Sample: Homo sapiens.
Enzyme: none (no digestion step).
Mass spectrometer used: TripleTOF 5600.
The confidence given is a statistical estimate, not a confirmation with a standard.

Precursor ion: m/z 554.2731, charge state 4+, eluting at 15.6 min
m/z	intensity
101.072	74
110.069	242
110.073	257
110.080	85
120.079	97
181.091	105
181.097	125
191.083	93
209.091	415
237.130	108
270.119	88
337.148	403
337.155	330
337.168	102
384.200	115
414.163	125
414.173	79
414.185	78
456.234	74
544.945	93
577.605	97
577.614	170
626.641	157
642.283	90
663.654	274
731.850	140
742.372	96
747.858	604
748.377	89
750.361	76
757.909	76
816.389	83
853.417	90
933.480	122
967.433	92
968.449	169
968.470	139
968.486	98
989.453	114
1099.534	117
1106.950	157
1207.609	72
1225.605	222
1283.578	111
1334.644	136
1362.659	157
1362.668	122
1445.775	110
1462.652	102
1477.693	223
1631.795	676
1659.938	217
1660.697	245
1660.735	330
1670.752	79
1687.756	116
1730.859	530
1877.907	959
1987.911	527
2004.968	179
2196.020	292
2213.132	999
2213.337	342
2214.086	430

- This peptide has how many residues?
  19 residues.

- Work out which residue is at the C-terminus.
  N, that is, asparagine.

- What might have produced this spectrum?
  [-17.0265]-QPQFVHPEHRSFVDLSGHN
Confidence: 99%

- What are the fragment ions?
  270.119 -> y(2), 414.173 -> y(4), 642.283 -> y(6), 747.858 -> y(13)++, 816.389 -> y(14)++, 1730.859 -> y(15), 577.614 -> y(15)+++, 1877.907 -> y(16), 626.641 -> y(16)+++, 209.091 -> b(2), 337.148 -> b(3), 1477.693 -> y(13)-NH3, 191.083 -> b(2)-H2O, 1670.752 -> b(14)-NH3, 181.097 -> a(2), 237.130 -> internal-VH, 384.200 -> internal-FVH, 101.072 -> immonium Q, 110.073 -> immonium H, 120.079 -> immonium F

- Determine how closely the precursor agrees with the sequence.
  Taking 554.2673 as the calculated m/z, the error equals +10.4 ppm.

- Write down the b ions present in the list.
  b2 and b3.